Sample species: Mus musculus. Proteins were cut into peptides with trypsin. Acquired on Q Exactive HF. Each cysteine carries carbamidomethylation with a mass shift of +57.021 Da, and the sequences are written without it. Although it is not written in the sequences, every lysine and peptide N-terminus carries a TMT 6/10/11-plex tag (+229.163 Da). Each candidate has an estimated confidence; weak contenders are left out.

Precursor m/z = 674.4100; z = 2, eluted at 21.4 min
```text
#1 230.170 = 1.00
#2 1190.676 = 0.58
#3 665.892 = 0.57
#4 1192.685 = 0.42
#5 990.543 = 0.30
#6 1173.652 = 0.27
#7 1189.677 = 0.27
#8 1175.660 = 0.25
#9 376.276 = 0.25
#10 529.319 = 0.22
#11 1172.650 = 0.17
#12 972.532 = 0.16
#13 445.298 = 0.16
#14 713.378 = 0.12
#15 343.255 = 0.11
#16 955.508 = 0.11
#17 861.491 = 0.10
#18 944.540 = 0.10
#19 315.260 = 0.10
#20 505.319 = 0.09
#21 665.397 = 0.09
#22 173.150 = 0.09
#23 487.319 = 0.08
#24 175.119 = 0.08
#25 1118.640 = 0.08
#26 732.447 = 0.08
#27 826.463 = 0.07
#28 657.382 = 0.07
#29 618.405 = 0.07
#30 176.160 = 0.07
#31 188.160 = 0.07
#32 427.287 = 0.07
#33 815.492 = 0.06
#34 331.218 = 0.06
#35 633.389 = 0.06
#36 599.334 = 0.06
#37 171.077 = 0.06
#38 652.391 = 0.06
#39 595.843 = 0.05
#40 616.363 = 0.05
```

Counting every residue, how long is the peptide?
It contains 7 residues.

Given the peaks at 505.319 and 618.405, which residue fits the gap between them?
The interval measures 113.086 and matches leucine or isoleucine (L/I), residue mass 113.084.

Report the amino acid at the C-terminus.
Lysine, K.

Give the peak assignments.
376.276 -> y1, 505.319 -> y2, 618.405 -> y3, 732.447 -> y4, 861.491 -> y5, 331.218 -> b1, 487.319 -> b2, 616.363 -> b3, 972.532 -> b6, 599.334 -> b3-NH3, 713.378 -> b4-NH3, 826.463 -> b5-NH3, 955.508 -> b6-NH3, 944.540 -> a6, 665.397 -> precursor-H2O²⁺, 665.892 -> precursor-NH3²⁺, 230.170 -> cleaved tag

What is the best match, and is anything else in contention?
TRENLEK
Confidence: fairly high, 90%